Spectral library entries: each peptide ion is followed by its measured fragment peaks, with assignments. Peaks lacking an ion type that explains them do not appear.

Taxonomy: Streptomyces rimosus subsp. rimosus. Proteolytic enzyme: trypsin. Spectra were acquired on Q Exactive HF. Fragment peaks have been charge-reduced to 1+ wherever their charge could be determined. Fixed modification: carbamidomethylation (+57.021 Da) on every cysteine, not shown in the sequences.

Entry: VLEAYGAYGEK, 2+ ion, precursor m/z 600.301
84.045 5 imm E-H2O
84.082 10 imm K-NH3
86.097 85 imm L/I
102.056 10 imm E
129.103 16 y1-H2O
130.087 8 y1-NH3
136.076 24 imm Y
147.114 18 y1
173.092 4 EA-CO internal
185.166 100 a2
201.087 4 EA internal
213.161 47 b2
215.139 9 LE-CO internal
243.135 9 LE internal
292.130 9 AYG internal
314.171 5 LEA internal
333.179 24 y3
342.204 10 b3
496.244 24 y4
567.281 6 y5
624.301 38 y6
787.364 36 y7
858.404 39 y8
969.431 12 y9-H2O
987.440 54 y9
1100.524 8 y10
Confidence: 0.99

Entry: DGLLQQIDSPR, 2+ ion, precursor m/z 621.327
86.097 100 imm L/I
101.072 5 imm Q
143.118 6 GL-CO internal
171.113 8 GL internal
173.056 6 b2
175.119 12 y1
201.124 4 ID-CO internal
214.154 2 LQ-CO internal
229.118 3 ID internal
242.150 10 LQ internal
255.146 5 y2-NH3
257.124 3 QQ internal
258.145 18 a3
272.172 11 y2
286.140 53 b3
359.204 32 y3
370.210 3 LQQ internal
399.225 6 b4
474.232 19 y4
587.315 22 y5
697.363 3 y6-H2O
698.347 5 y6-NH3
715.374 43 y6
825.420 15 y7-H2O
826.407 19 y7-NH3
843.432 54 y7
956.518 27 y8
Confidence: 0.99

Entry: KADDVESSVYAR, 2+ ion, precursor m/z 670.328
101.108 17 a1
112.088 2 imm R-NH3
136.076 5 imm Y
158.092 4 y1-NH3
172.145 2 a2
175.120 27 y1
182.130 5 b2-H2O
183.114 7 b2-NH3
200.140 14 b2
229.132 4 y2-NH3
246.157 5 y2
297.156 5 b3-H2O
298.139 4 b3-NH3
302.099 7 ADD internal
315.167 20 b3
330.130 2 DDV internal
373.170 3 b7²⁺
392.193 7 y3-NH3
401.166 3 ADDV internal
409.220 11 y3
412.183 9 b4-H2O
413.167 11 b4-NH3
430.194 23 b4
501.267 10 a5
508.292 4 y4
512.236 2 b5-NH3
529.263 7 b5
595.322 13 y5
658.304 4 b6
661.323 9 precursor-H2O²⁺
682.353 54 y6
793.386 7 y7-H2O
794.370 2 y7-NH3
811.396 92 y7
910.464 65 y8
1025.492 50 y9
1140.518 94 y10
1211.555 100 y11
Confidence: 0.99

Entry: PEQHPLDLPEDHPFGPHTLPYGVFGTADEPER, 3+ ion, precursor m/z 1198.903
326.171 3 PLD internal
355.162 18 b3
401.215 10 y3
464.227 19 a4
474.214 2 b4-H2O
492.222 24 b4
512.248 2 y4-H2O
530.258 22 y4
702.362 3 b6
817.384 14 b7
874.390 4 y8
930.470 12 b8
1021.456 5 y9
1045.506 4 y19²⁺
1177.551 4 y11
1271.595 13 b11
1333.133 6 y24²⁺
1408.651 9 b12
1437.669 65 y13
1505.688 10 b13
1550.756 5 y14
1651.806 8 y15
1885.918 4 y17
1942.955 2 y18
1943.926 12 b17
2026.942 8 b18-H2O
2044.958 5 b18
2130.049 3 a19
2140.028 9 b19-H2O
2158.036 11 b19
2187.059 31 y20
2306.114 16 y21-H2O
2324.117 26 y21
2439.142 4 y22
2778.322 29 b25
2893.362 6 y26
3085.476 7 y28-H2O
3103.484 100 y28
3222.532 3 y29-H2O
3240.537 4 y29
3351.601 6 y30-NH3
Confidence: 0.99